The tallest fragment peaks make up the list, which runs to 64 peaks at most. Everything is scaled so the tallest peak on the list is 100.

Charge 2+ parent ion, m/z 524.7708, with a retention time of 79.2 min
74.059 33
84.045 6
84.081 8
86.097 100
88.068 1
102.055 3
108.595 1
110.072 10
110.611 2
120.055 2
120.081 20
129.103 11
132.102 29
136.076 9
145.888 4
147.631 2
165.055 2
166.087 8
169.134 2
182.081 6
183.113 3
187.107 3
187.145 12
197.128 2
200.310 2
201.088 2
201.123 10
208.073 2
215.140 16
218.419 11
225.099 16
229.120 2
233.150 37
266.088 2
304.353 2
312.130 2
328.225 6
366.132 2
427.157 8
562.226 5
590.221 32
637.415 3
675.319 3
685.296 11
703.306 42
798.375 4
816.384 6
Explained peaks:
ion	m/z
y1 +I	132.102
y2 +T	233.150
b2 +SH	225.099
b3 +S	312.130
b4 +D	427.157
b5 +Y	590.221
b6 +L	703.306
b7 +L	816.384
y2-H2O	215.140
y3-H2O	328.225
b6-H2O	685.296
b7-H2O	798.375
a5	562.226
int. SDY	366.132
imm(T)	74.059
imm(L/I)	86.097
imm(H)	110.072
imm(Y)	136.076
Assignment: SHSDYLLTI, probability 0.99
Formula: C47H73N11O16 | Monoisotopic mass: 1047.5237 Da | Mass error: +3.2 ppm | Intensity explained: 73% | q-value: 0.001 | Source protein: Suppressor of cytokine signaling 2 (SOCS2, O14508) | Order not shown by the fragments: S1-H2

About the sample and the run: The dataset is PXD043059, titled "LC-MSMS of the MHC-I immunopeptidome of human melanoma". The sample was taken from Homo sapiens. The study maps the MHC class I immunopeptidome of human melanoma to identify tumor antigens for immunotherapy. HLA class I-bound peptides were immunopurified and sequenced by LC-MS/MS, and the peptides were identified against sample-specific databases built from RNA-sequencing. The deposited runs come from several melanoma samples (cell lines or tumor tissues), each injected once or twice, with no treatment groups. Recorded for this sample: extract: MHC class I immunoprecipitated peptides. The peptides were analyzed without enzymatic digestion. The instrument in this experiment was orbitrap.